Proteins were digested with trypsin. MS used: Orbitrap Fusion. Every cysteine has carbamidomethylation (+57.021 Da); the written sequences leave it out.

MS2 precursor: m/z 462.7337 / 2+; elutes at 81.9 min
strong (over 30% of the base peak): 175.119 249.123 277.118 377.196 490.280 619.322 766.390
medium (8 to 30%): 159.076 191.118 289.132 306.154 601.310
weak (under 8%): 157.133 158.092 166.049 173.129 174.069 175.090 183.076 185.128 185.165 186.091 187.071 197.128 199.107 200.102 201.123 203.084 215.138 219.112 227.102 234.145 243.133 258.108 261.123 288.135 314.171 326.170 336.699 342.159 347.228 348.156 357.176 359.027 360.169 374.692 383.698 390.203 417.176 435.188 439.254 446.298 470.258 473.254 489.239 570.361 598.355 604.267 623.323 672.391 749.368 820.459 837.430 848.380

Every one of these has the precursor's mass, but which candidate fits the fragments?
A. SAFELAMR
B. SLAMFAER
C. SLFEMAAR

A fits best. Ion types: b and y; matched: 9 for A, 3 for B and 3 for C.

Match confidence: 99%
Ion assignments: int LA-CO (157.133), y1-NH3 (158.092), b2 (159.076), int AM-CO (175.090), y1 (175.119), int LA (185.128), int AF-CO (191.118), int AM (203.084), int EL-CO (215.138), int AF (219.112), int EL (243.133), int FE-CO (249.123), int FE (277.118), b3-H2O (288.135), y2-NH3 (289.132), int ELA (314.171), int AFE (348.156), y3-NH3 (360.169), y6-H2O²⁺ (374.692), y3 (377.196), y6²⁺ (383.698), int FEL (390.203), b4-H2O (417.176), b4 (435.188), y4-NH3 (473.254), y4 (490.280), y5-H2O (601.310), y5 (619.322), y6-NH3 (749.368), y6 (766.390), y7 (837.430)